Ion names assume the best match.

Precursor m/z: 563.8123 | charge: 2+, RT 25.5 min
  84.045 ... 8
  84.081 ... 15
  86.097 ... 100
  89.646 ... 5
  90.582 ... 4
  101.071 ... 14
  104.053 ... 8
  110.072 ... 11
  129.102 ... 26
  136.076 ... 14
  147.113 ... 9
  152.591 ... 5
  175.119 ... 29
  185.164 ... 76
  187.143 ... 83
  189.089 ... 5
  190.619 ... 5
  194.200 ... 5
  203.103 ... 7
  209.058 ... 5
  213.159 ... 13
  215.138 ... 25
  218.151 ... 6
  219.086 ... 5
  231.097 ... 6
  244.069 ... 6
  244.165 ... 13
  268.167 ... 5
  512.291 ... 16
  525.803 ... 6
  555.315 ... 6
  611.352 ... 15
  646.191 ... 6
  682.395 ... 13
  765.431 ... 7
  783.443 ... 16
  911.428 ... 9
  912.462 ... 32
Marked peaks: 84.045 = immonium E-H2O; 86.097 = immonium L/I; 110.072 = immonium H; 175.119 = y1; 187.143 = a2; 203.103 = internal ET-CO; 215.138 = b2; 231.097 = internal ET; 512.291 = y4; 682.395 = y6; 765.431 = y7-H2O; 783.443 = y7
Peptide candidates:
- TLETAVTHVR	near certain, 99%
Chemical formula: C48H83N15O16
Theoretical neutral mass: 1125.6142 Da
Share of listed intensity explained: 50%
Source protein: Ribosome maturation factor RimM (rimM, A0A0K2GG81)
Position in protein: 50-59
Measured neutral mass: 1125.610 Da
Stretches of unproven order: T1-L2, A5-V6, T7-V9

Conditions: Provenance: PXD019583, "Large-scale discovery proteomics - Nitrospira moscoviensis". Species: Nitrospira moscoviensis. Conditions of this sample: run type: fraction series; strain: M-1; genome: NZ_CP011801.1; material: cells; medium: NOB mineral salts medium with nitrite; setting: membrane bioreactor, steady state; extract: soluble protein fraction, high pH reversed-phase fractionated; fraction: high pH fraction 3. Protease used: trypsin. The instrument in this experiment was Q Exactive.